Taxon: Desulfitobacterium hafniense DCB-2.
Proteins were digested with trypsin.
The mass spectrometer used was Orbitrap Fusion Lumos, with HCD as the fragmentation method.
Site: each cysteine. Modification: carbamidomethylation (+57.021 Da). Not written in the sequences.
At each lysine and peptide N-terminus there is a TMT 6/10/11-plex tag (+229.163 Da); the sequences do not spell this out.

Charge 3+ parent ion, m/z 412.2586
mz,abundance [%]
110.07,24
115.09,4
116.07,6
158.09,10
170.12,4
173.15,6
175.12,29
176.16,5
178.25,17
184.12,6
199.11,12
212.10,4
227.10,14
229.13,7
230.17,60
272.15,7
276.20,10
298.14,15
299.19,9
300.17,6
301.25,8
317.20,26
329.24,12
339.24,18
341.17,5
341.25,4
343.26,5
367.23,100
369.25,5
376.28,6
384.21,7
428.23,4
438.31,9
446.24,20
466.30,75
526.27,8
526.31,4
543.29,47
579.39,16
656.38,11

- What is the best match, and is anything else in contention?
  HVILPQ[Deamidated]AAR
Estimated probability: 0.99

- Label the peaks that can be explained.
  367.23 -> b1 | 466.30 -> b2 | 230.17 -> tag ion | 543.29 -> y5 | 175.12 -> y1 | 317.20 -> y3 | 110.07 -> Imm-H | 446.24 -> y4 | 339.24 -> a1 | 579.39 -> b3 | 298.14 -> int PQ[Deamidated]A | 227.10 -> int PQ[Deamidated] | 199.11 -> int PQ[Deamidated]-CO | 656.38 -> y6 | 158.09 -> y1-NH3 | 438.31 -> a2 | 526.27 -> y5-NH3 | 229.13 -> y2-NH3 | 272.15 -> y5(2+) | 184.12 -> b1(2+) | 300.17 -> y3-NH3 | 428.23 -> y4-H2O